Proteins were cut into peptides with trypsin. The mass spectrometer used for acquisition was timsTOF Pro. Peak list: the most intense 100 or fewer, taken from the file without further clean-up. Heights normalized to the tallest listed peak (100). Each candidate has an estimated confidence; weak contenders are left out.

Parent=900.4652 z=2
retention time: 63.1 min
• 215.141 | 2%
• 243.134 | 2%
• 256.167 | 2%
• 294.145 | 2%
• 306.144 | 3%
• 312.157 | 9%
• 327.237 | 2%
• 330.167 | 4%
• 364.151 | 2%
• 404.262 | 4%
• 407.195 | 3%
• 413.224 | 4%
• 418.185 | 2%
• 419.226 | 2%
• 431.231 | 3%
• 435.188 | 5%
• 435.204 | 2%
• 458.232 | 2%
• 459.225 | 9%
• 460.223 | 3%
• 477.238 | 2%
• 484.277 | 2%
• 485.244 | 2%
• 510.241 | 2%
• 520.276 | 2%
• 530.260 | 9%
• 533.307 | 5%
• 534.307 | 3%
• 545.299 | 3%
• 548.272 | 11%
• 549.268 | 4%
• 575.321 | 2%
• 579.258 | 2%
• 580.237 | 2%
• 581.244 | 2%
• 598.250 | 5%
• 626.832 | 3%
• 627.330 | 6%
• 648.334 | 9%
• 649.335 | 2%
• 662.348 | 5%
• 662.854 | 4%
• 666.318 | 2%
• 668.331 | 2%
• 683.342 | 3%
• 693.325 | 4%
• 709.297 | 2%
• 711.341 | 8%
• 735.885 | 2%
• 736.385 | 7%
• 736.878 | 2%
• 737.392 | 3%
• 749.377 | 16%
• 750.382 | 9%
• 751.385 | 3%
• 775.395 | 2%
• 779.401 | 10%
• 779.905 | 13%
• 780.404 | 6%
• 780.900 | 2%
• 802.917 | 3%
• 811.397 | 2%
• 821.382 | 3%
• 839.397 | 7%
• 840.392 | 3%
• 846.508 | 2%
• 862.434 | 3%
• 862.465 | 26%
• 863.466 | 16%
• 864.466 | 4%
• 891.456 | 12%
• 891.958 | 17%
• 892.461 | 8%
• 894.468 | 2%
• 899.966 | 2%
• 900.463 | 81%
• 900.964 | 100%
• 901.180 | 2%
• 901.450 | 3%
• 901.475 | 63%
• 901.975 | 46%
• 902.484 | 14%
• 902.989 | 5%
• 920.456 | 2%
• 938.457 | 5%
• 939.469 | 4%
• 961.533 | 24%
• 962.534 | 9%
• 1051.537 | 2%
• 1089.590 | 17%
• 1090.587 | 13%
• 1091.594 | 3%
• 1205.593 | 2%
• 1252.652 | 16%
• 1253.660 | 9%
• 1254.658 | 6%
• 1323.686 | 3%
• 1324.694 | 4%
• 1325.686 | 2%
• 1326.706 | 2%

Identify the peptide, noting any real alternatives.
EISFAYQVLTDETKR
Conf.: confident, 99%

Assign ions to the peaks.
900.964 p²⁺ 13C | 900.463 p²⁺ | 862.465 y7 | 961.533 y8 | 1089.590 y9 | 891.958 p-NH3²⁺ | 749.377 y6 | 863.466 y7 13C | 1252.652 y10 | 1090.587 y9 13C | 779.905 y13²⁺ 13C | 891.456 p-H2O²⁺ | 548.272 b5 | 779.401 y13²⁺ | 648.334 y5 | 312.157 b3-H2O | 530.260 b5-H2O | 962.534 y8 13C | 750.382 y6 13C | 1253.660 y10 13C | 459.225 b4-H2O | 892.461 p-NH3²⁺ 13C | 711.341 b6 | 839.397 b7 | 1254.658 y10 13C2 | 780.404 y13²⁺ 13C2 | 938.457 b8 | 533.307 y4 | 662.348 y11²⁺ | 404.262 y3 | 693.325 b6-H2O | 864.466 y7 13C2 | 662.854 y11²⁺ 13C | 939.469 b8 13C | 330.167 b3 | 1324.694 y11 13C | 1091.594 y9 13C2 | 626.832 y10²⁺ | 683.342 a6 | 751.385 y6 13C2 | 821.382 b7-H2O | 1323.686 y11 | 534.307 y4 13C | 306.144 internal SFA | 545.299 y9²⁺ | 477.238 b4 | 920.456 b8-H2O | 1325.686 y11 13C2 | 520.276 a5 | 419.226 internal ISFA | 1051.537 b9 | 811.397 a7 | 649.335 y5 13C | 780.900 y13²⁺ 13C3 | 215.141 a2 | 243.134 b2 | 735.885 y12²⁺

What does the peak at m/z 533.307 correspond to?
m/z 533.307 = y4; the last 4 residues (ETKR), charge 1+.

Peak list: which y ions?
y3, y4, y5, y6, y7, y8, y9, y10, y11, y12 and y13.

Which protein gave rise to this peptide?
DnaJ-like protein (OKA104_LOCUS9576, A0A814IQN0, Adineta steineri), residues 46 to 60 (shared; other genes: 3).